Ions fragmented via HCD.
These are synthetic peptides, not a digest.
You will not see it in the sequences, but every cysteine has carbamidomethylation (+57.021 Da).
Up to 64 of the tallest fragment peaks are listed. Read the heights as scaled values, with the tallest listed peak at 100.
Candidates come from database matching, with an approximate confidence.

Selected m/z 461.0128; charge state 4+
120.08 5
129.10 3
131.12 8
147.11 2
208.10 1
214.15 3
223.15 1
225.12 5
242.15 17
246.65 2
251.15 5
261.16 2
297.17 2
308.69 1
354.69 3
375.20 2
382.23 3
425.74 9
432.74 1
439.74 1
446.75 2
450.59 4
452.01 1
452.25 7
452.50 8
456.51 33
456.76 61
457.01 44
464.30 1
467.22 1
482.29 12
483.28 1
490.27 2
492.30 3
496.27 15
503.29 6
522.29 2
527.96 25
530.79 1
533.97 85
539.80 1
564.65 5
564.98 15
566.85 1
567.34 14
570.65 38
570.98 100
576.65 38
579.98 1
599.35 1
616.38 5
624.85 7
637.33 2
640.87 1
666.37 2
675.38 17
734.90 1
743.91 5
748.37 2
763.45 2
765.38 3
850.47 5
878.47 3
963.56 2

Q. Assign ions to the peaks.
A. [(147.11, "y1 +K"), (261.16, "y2 +N"), (375.20, "y3 +N"), (503.29, "y4 +K"), (616.38, "y5 +L"), (308.69, "y5(2+)"), (763.45, "y6 +F"), (382.23, "y6(2+)"), (850.47, "y7 +S"), (425.74, "y7(2+)"), (963.56, "y8 +L"), (482.29, "y8(2+)"), (567.34, "y10(2+) +GI"), (624.85, "y11(2+) +D"), (675.38, "y12(2+) +T"), (450.59, "y12(3+)"), (743.91, "y13(2+) +H"), (496.27, "y13(3+)"), (533.97, "y14(3+) +L"), (576.65, "y15(3+) +Q"), (432.74, "y15(4+)"), (242.15, "b2 +LQ"), (492.30, "b4 +LH"), (246.65, "b4(2+)"), (297.17, "b5(2+) +T"), (354.69, "b6(2+) +D"), (765.38, "b7 +G"), (878.47, "b8 +I"), (439.74, "b8(2+)"), (539.80, "b10(2+) +LS"), (129.10, "y1-H2O"), (599.35, "y5-NH3"), (666.37, "y12-H2O(2+)"), (734.90, "y13-H2O(2+)"), (225.12, "b2-NH3"), (748.37, "b7-NH3"), (530.79, "b10-H2O(2+)"), (214.15, "a2"), (464.30, "a4"), (456.51, "p-H2O(4+)"), (456.76, "p-NH3(4+)"), (223.15, "int LH-CO"), (251.15, "int LH"), (467.22, "int LHTD"), (120.08, "F immonium"), (457.01, "p-NH3(4+) iso1")]

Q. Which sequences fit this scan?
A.
#1 LQLHTDGILSFLKNNK (99%)